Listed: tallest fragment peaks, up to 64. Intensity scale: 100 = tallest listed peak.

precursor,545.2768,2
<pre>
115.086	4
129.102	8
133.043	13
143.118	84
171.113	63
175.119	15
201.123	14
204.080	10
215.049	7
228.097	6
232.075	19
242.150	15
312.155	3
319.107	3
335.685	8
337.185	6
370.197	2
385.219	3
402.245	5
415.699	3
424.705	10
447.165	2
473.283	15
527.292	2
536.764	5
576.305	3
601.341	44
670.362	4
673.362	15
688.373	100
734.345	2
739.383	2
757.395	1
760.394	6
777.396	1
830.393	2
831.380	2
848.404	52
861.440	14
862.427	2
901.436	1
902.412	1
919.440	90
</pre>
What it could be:
* AVAC[+57.0215]SGAAQVR (99%)
Modifications: carbamidomethylation on C4 | Share of listed intensity explained: 85% | Residues the ladder does not order: A1-V2, G6-A7, Q9-V10
Annotation:
- y1, 175.12
- y3, 402.25
- y4, 473.28
- y6, 601.34
- y7, 688.37
- y8, 848.40
- y8(2+), 424.71
- y9, 919.44
- b2, 171.11
- b3, 242.15
- y3-17, 385.22
- y5-17, 527.29
- y7-18, 670.36
- y7-18(2+), 335.69
- y8-18, 830.39
- y8-17, 831.38
- y8-18(2+), 415.70
- y9-18, 901.44
- y9-17, 902.41
- a2, 143.12
- precursor-17(2+), 536.76
- internal-AC[+57.0215]-28, 204.08
- internal-AC[+57.0215], 232.08
- internal-AC[+57.0215]S, 319.11
- imm(C(cam)), 133.04

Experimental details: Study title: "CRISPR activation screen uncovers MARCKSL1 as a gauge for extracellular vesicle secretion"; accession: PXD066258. Organism of origin: Homo sapiens. Digestion of the proteins employed trypsin. Peptide fragmentation: HCD.